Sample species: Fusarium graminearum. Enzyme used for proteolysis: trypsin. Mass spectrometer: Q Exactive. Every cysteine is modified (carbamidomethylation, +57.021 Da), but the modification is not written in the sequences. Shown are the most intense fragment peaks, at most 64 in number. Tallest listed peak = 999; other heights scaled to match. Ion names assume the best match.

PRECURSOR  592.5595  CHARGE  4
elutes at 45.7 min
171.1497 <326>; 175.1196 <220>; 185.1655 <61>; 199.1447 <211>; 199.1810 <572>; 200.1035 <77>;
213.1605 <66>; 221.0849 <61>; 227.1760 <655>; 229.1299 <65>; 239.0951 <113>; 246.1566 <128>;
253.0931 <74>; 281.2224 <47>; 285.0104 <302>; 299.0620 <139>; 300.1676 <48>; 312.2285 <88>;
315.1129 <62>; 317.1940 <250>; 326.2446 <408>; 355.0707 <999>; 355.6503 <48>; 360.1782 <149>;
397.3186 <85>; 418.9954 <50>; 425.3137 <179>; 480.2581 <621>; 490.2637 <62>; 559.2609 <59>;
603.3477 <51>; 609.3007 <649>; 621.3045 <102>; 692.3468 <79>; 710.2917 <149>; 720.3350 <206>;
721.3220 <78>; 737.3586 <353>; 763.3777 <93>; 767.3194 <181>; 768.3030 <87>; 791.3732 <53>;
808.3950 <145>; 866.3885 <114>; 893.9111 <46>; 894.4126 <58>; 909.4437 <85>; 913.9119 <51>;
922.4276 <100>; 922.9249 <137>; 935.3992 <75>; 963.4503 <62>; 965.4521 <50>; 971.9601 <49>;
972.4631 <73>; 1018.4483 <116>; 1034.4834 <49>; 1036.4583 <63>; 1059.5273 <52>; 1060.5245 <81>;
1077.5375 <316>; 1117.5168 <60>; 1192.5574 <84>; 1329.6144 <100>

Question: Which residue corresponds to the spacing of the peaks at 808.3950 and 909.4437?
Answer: Here the gap is 101.0487, a match for threonine (T) with its residue mass of 101.0477.

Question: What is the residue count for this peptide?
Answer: Residues: 22.

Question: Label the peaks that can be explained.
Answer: 175.1196: y1 +R | 246.1566: y2 +A | 317.1940: y3 +A | 480.2581: y4 +Y | 609.3007: y5 +E | 737.3586: y6 +Q | 808.3950: y7 +A | 909.4437: y8 +T | 1077.5375: y10 +PA | 1192.5574: y11 +D | 1329.6144: y12 +H | 893.9111: y16^2 | 922.4276: y17^2 +G | 971.9601: y18^2 +V | 227.1760: b2 +LL | 326.2446: b3 +V | 425.3137: b4 +V | 229.1299: y2-17 | 300.1676: y3-17 | 720.3350: y6-17 | 360.1782: y6-18^2 | 791.3732: y7-17 | 963.4503: y9-17 | 1059.5273: y10-18 | 913.9119: y17-17^2 | 199.1810: a2 | 397.3186: a4 | 171.1497: VV-28 internal | 185.1655: LV-28 internal | 199.1447: VV internal | 200.1035: AQ internal | 213.1605: LV internal | 253.0931: HD internal | 312.2285: LVV internal | 315.1129: GPC internal | 710.2917: PCSIHD internal | 894.4126: y16^2+i | 922.9249: y17^2+i | 972.4631: y18^2+i

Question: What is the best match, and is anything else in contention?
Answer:
1. LLVVVGPCSIHDPATAQEYAAR (prob. 0.99)

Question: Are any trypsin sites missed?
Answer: There are none.